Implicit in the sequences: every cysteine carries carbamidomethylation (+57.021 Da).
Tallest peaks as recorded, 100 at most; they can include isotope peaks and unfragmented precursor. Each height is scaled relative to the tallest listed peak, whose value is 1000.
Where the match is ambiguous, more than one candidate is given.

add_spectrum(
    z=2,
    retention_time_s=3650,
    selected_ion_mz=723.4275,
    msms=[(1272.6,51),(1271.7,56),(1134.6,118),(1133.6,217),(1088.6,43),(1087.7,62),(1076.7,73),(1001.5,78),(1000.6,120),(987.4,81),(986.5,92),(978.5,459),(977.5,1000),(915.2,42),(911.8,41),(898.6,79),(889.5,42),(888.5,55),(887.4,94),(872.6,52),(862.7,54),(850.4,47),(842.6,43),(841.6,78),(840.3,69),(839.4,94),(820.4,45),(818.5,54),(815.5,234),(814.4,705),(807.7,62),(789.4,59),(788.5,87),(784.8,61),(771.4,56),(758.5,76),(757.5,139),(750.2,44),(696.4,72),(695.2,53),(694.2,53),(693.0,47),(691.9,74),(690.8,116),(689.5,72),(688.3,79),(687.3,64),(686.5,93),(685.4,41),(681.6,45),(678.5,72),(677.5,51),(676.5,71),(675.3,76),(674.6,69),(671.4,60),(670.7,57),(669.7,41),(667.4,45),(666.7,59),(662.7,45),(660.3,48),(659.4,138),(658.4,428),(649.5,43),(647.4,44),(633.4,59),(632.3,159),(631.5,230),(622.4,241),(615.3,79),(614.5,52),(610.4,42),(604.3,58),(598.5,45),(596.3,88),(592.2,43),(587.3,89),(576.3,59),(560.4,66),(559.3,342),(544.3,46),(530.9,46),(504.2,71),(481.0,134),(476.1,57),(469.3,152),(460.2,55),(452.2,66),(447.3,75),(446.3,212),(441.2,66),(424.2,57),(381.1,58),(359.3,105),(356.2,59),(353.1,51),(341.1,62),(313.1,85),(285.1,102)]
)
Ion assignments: 359.3 y3+ +AIR, 446.3 y4+ +S, 559.3 y5+ +I, 658.4 y6+ +V, 757.5 y7+ +V, 814.4 y8+ +G, 977.5 y9+ +Y, 1076.7 y10+ +V, 1133.6 y11+ +G, 631.5 y12++ +Q, 313.1 b3+ +IAQ, 469.3 b5+ +GV, 632.3 b6+ +Y, 788.5 b8+ +GV, 887.4 b9+ +V, 1000.6 b10+ +I, 1087.7 b11+ +S, 1271.7 b13+ +AI, 622.4 y12-H2O++, 353.1 b4-NH3+, 452.2 b5-NH3+, 615.3 b6-NH3+, 671.4 b7-H2O+, 771.4 b8-NH3+, 285.1 a3+, 441.2 a5+, 604.3 a6+, 447.3 y4+ iso1, 560.4 y5+ iso1, 633.4 b6+ iso1, 659.4 y6+ iso1, 758.5 y7+ iso1, 815.5 y8+ iso1, 888.5 b9+ iso1, 978.5 y9+ iso1, 1001.5 b10+ iso1, 1088.6 b11+ iso1, 1134.6 y11+ iso1, 1272.6 b13+ iso1
Candidates, best first:
* IAQGVYGVVISAIR | firm, 99%
Chemical formula: C66H112N18O18
Error: +0.2 ppm
Matched intensity: 64%
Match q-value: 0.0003
Protein's organism: Trypanosoma cruzi

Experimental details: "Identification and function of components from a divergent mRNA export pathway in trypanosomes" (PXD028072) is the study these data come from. Species of origin: Trypanosoma cruzi Dm28c. Experimental condition: strain: Dm28c; treatment: pull-down bait TcSub2. Digestion was done with trypsin. Spectra were acquired on LTQ Orbitrap XL ETD. MS2 resolution: low (0.5 m/z tolerance).